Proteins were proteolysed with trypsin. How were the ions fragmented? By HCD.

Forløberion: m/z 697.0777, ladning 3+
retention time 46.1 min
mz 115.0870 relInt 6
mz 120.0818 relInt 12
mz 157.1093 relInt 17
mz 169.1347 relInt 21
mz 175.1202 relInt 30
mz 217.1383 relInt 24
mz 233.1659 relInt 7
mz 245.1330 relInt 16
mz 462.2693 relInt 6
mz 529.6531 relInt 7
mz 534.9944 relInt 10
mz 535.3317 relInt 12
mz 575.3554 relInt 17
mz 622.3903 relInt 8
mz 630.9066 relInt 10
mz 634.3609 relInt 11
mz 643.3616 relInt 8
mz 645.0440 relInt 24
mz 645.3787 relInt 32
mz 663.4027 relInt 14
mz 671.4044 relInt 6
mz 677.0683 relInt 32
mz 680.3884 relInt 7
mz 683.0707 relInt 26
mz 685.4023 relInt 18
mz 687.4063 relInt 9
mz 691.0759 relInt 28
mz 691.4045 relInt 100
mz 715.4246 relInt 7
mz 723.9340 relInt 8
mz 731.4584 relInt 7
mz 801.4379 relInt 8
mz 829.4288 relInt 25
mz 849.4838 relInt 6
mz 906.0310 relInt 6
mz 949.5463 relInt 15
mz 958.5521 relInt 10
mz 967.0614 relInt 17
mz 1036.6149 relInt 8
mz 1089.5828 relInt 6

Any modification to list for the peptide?
None.

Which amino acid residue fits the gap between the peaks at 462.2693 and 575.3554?
The residue matching the gap of 113.0861 is leucine or isoleucine (L/I), residue mass 113.0841.

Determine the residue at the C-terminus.
It is arginine (R).

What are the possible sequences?
IMIERGELFLRRISLSR (almost certain)

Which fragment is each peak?
* 691.4045 = parent-NH3 3+
* 175.1202 = y1
* 691.0759 = parent-H2O 3+
* 829.4288 = b7
* 217.1383 = a2
* 157.1093 = y1-H2O
* 575.3554 = y5
* 245.1330 = b2
* 949.5463 = b16-NH3 2+
* 120.0818 = imm F
* 630.9066 = y10 2+
* 622.3903 = y10-NH3 2+
* 801.4379 = a7
* 723.9340 = y12 2+
* 643.3616 = b5
* 731.4584 = y6
* 715.4246 = y12-NH3 2+
* 906.0310 = b15-NH3 2+
* 462.2693 = y4
* 849.4838 = b14-NH3 2+
* 1089.5828 = b9

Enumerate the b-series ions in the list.
b2, b5, b7 and b9.

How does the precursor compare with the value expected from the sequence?
With a calculated m/z of 697.0736, the error comes to +5.9 ppm.

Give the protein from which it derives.
Translation initiation factor eIF2B subunit alpha (EIF2B1, Q14232), residues 92 to 108.